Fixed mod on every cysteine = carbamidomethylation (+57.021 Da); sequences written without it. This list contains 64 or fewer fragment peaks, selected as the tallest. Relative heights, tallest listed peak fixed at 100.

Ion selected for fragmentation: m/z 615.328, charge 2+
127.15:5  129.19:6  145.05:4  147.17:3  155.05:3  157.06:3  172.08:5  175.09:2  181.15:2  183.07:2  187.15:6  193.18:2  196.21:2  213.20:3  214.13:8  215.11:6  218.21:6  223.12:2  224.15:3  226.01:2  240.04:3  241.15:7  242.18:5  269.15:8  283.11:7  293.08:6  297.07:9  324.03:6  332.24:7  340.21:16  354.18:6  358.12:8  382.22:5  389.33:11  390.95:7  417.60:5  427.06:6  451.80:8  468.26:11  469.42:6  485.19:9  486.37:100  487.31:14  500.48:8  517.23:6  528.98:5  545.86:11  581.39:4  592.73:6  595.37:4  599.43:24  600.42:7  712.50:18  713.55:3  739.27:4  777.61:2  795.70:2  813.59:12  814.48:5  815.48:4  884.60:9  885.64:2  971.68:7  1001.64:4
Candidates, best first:
1. GGGSSATILPGNAK (0.99)
Modified residues: none
Calculated mass: 1228.6412 Da
Matched intensity: 53%
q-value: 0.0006
Protein: Rhodanese domain-containing protein (FOXG_17741, A0A0J9UG34)
Residues: 442-455
Species: Fusarium oxysporum
Measured neutral mass: 1228.641 Da
Residues whose order the peaks leave open: none
Fragment ions: 147.17 is y1 | 218.21 is y2 | 332.24 is y3 | 389.33 is y4 | 486.37 is y5 | 599.43 is y6 | 712.50 is y7 | 813.59 is y8 | 884.60 is y9 | 971.68 is y10 | 172.08 is b3 | 129.19 is y1-18 | 468.26 is y5-18 | 581.39 is y6-18 | 241.15 is b4-18 | 487.31 is y5 M+1 | 600.42 is y6 M+1 | 713.55 is y7 M+1 | 814.48 is y8 M+1 | 885.64 is y9 M+1

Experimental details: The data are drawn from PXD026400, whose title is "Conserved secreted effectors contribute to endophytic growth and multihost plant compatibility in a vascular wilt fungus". The sample was sourced from Fusarium oxysporum f. sp. lycopersici 4287. Recorded for this sample: strain: 4287; extract: secreted proteins, 3 kDa cutoff concentrate, in-gel trypsin digest. Peptides were produced with trypsin as the protease. Instrument: LTQ Orbitrap Elite. Low-resolution MS/MS; allow 0.5 m/z on fragment masses.